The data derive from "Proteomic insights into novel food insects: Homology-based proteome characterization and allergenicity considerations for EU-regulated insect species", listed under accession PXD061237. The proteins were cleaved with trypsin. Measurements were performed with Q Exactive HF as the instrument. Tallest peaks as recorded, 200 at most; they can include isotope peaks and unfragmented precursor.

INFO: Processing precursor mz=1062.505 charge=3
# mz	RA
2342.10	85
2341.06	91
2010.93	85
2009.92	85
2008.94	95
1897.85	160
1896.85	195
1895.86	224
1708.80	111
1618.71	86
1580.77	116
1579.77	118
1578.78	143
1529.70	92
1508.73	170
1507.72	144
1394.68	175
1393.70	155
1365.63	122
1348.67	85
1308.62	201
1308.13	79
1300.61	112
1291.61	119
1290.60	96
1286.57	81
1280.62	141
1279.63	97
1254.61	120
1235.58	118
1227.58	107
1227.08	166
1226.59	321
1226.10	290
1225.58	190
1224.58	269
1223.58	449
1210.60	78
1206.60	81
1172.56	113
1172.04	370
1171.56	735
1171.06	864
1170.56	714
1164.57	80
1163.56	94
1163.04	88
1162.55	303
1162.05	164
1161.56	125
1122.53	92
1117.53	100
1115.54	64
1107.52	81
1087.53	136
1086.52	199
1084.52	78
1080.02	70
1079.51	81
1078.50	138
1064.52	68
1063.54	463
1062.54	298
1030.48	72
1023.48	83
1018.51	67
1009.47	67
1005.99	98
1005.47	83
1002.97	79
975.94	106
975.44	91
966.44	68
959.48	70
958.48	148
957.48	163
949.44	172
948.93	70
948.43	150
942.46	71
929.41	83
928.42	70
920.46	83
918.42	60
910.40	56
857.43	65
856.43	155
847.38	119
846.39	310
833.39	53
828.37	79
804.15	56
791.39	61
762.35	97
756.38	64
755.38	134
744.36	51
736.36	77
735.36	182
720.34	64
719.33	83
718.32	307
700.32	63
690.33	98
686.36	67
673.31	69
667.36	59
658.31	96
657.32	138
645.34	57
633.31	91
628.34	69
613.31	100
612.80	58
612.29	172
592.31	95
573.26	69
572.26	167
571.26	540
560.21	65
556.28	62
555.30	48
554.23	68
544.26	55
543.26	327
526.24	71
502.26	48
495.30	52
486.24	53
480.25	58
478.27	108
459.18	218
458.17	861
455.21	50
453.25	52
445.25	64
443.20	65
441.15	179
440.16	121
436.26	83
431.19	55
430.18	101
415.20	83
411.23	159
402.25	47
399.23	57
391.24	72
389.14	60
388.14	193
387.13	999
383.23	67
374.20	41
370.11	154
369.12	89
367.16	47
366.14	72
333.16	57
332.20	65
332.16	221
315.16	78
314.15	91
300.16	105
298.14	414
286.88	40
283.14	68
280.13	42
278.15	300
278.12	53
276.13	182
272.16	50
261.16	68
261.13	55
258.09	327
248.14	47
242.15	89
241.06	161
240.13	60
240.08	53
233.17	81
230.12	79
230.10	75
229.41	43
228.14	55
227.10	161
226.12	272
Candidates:
* C[+57.0215]PEALFQPSFLGMEANGIHETTYNSIMK, probability 0.99
Modifications: carbamidomethylation on C1
Molecular formula: C140H213N35O44S3
Backbone bonds with an ion: 21 of 27
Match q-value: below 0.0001
Source protein: Actin (L7WMY8)
Position in protein: 258-285
Measured neutral mass: 3184.493 Da
Peaks accounted for: 226.12 [QP internal]; 227.10 [PE internal]; 230.10 [a2]; 233.17 [LF-CO internal]; 240.08 [b2-H2O]; 248.14 [FQ-CO internal]; 258.09 [b2]; 261.13 [y2-NH3]; 261.16 [LF internal]; 276.13 [FQ internal]; 278.12 [YN internal]; 278.15 [y2]; 280.13 [PEA-H2O internal]; 298.14 [PEA internal]; 315.16 [NSI internal]; 332.16 [PSF internal]; 332.20 [ALF internal]; 333.16 [PSF internal+i]; 369.12 [b3-H2O]; 387.13 [b3]; 388.14 [b3+i]; 391.24 [y3]; 411.23 [PEAL internal]; 430.18 [a4]; 440.16 [b4-H2O]; 445.25 [PSFL internal]; 458.17 [b4]; 459.18 [b4+i]; 478.27 [y4]; 543.26 [a5]; 544.26 [a5+i]; 571.26 [b5]; 572.26 [b5+i]; 592.31 [y5]; 612.29 [y10^2]; 612.80 [y10^2+i]; 633.31 [PSFLGM internal]; 686.36 [PEALFQ internal]; 690.33 [a6]; 700.32 [b6-H2O]; 718.32 [b6]; 755.38 [y6]; 828.37 [b7-H2O]; 846.39 [b7]; 856.43 [y7]; 857.43 [y7+i]; 948.43 [y17^2]; 948.93 [y17^2+i]; 957.48 [y8]; 958.48 [y8+i]; 959.48 [y8+2i]; 1030.48 [b9]; 1078.50 [y19^2]; 1086.52 [y9]; 1087.53 [y9+i]; 1161.56 [y21-H2O^2]; 1162.05 [y21-NH3^2]; 1162.55 [y21-NH3^2+i]; 1170.56 [y21^2]; 1171.06 [y21^2+i]; 1171.56 [y21^2+2i]; 1223.58 [y10]; 1224.58 [y10+i]; 1225.58 [y10+2i]; 1290.60 [b11]; 1291.61 [b11+i]; 1308.13 [y23^2]; 1393.70 [y12]; 1507.72 [y13]; 1508.73 [y13+i]; 1578.78 [y14]; 1579.77 [y14+i]; 1580.77 [y14+2i]; 1895.86 [y17]; 1896.85 [y17+i]; 1897.85 [y17+2i]; 2008.94 [y18]